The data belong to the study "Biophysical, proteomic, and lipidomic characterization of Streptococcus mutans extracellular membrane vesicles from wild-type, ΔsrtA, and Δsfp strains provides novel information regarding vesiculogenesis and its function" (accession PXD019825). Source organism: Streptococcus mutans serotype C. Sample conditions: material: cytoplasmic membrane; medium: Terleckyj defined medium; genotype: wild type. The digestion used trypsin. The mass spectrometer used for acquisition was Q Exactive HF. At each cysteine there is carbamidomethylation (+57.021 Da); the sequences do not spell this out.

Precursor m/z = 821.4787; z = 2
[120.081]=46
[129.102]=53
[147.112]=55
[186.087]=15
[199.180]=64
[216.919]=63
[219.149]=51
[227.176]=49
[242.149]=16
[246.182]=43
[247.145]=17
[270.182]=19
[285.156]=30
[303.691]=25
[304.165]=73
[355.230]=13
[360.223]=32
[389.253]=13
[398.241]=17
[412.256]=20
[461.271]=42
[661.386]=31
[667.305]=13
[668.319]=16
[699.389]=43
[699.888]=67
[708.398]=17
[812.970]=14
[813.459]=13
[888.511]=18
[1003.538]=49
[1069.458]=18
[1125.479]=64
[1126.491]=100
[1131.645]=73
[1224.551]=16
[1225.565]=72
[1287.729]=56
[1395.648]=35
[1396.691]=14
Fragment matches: y1 147.11, y2 246.18, y3 360.22, y4 461.27, y6 661.39, y8 888.51, y9 1003.54, y10 1131.65, y12 1287.73, y13²⁺ 708.40, b2 227.18, b3 355.23, b4 412.26, y1-H2O 129.10, y13-H2O²⁺ 699.39, y13-NH3²⁺ 699.89, a2 199.18, precursor-NH3²⁺ 812.97, int QG 186.09, int LQ 242.15, int QGV 285.16, int LQGV 398.24
Likeliest peptide: ILQGVKDNLSLTNVK (prob. 0.99)
PTMs: none | Formula: C72H128N20O23 | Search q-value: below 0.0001 | From protein: PTS mannose/fructose/sorbose transporter family subunit IID (IGS65_009085, A0AAX1K2R3) | Observed mass: 1640.943 Da | Order not fixed by the main ion series: N8-L9, S10-L11